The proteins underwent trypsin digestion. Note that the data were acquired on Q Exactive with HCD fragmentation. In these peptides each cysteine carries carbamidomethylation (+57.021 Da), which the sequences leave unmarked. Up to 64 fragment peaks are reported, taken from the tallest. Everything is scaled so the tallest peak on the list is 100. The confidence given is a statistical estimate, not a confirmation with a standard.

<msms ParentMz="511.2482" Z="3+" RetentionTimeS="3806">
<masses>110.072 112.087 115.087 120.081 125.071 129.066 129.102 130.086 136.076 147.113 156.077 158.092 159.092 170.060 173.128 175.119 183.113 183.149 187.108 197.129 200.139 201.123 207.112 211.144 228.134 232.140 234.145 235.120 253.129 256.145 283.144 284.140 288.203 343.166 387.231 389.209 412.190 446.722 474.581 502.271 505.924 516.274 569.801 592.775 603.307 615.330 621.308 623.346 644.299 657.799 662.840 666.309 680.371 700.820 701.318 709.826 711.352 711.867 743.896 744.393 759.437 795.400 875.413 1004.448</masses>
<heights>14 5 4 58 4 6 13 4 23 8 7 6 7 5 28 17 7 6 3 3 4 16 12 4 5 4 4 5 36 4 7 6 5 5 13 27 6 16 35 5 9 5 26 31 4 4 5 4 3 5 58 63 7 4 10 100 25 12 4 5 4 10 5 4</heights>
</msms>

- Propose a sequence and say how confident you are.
  - ISFYEDRNFQGR | secure

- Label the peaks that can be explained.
  175.12 is y1, 232.14 is y2, 621.31 is y5, 389.21 is y6++, 446.72 is y7++, 592.78 is y9++, 666.31 is y10++, 709.83 is y11++, 201.12 is b2, 158.09 is y1-NH3, 875.41 is y7-NH3, 1004.45 is y8-NH3, 657.80 is y10-NH3++, 700.82 is y11-H2O++, 701.32 is y11-NH3++, 183.11 is b2-H2O, 173.13 is a2, 112.09 is imm R-NH3, 120.08 is imm F, 136.08 is imm Y

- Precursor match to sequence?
  The calculated m/z equals 511.2478; accordingly, the error equals +0.8 ppm.

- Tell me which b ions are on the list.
  b2.